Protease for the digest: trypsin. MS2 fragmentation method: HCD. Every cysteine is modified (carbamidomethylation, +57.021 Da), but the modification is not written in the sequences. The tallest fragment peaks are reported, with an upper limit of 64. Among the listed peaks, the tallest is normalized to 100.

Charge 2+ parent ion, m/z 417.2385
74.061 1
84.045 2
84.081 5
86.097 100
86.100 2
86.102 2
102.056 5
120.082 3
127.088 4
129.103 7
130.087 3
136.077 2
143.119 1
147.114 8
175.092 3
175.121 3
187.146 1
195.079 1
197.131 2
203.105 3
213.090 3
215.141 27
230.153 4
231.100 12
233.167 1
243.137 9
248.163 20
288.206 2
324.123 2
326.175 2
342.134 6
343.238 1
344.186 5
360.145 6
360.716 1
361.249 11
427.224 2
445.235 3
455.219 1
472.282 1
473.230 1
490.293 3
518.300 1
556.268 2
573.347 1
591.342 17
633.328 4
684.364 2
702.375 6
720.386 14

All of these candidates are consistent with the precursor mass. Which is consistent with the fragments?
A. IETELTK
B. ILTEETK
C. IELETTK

The answer is A.

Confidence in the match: 99%
Marked peaks: 147.11 -> y1, 248.16 -> y2, 361.25 -> y3, 490.29 -> y4, 591.34 -> y5, 720.39 -> y6, 243.14 -> b2, 344.19 -> b3, 473.23 -> b4, 129.10 -> y1-18, 130.09 -> y1-17, 230.15 -> y2-18, 343.24 -> y3-18, 472.28 -> y4-18, 702.38 -> y6-18, 326.18 -> b3-18, 455.22 -> b4-18, 215.14 -> a2, 445.24 -> a4, 203.11 -> internal ET-28, 213.09 -> internal ET-18, 231.10 -> internal ET, 342.13 -> internal ETE-18, 360.15 -> internal ETE, 74.06 -> immonium T, 84.05 -> immonium E-18, 84.08 -> immonium K-17, 86.10 -> immonium L/I, 102.06 -> immonium E